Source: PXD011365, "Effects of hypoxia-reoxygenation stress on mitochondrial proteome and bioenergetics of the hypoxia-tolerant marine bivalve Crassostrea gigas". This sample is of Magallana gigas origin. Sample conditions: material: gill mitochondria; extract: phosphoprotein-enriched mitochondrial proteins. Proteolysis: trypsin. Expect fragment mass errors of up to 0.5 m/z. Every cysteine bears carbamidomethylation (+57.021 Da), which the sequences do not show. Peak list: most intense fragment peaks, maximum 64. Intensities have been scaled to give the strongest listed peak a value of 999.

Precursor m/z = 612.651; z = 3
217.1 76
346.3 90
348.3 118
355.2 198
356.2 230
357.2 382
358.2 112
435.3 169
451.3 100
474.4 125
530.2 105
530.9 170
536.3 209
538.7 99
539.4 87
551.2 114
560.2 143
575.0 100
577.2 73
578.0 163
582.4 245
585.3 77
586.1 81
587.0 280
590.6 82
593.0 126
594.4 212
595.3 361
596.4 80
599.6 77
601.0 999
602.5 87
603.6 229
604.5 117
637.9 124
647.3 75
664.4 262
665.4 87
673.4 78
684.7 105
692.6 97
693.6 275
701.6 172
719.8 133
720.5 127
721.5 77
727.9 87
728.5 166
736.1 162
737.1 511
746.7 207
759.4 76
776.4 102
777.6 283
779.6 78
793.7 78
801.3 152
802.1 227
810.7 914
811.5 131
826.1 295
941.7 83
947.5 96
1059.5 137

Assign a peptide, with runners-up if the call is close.
DTFSPDLLGLIQTSSNK (confidence 0.99)

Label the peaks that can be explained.
217.1 = b2; 348.3 = y3; 435.3 = y4; 451.3 = b4; 536.3 = y5; 587.0 = b11++; 647.3 = y6-NH3; 664.4 = y6; 665.4 = y6 13C; 692.6 = b13-H2O++; 693.6 = y13++; 701.6 = b13++; 736.1 = b14-H2O++; 737.1 = y14++; 759.4 = y7-H2O; 776.4 = b7; 777.6 = y7; 779.6 = b15-H2O++; 810.7 = y15++; 947.5 = y9; 1059.5 = b10

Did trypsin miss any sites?
Missed sites: 0.

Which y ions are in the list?
y3, y4, y5, y6, y7, y9, y13, y14 and y15.

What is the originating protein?
Myosin-VIIa (A0A8W8J1D5), residues 567 to 583 (not unique: other genes encoding it, 1).

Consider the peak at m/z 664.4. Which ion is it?
The identity of the m/z 664.4 peak is y6: the last 6 residues (QTSSNK), charge 1+.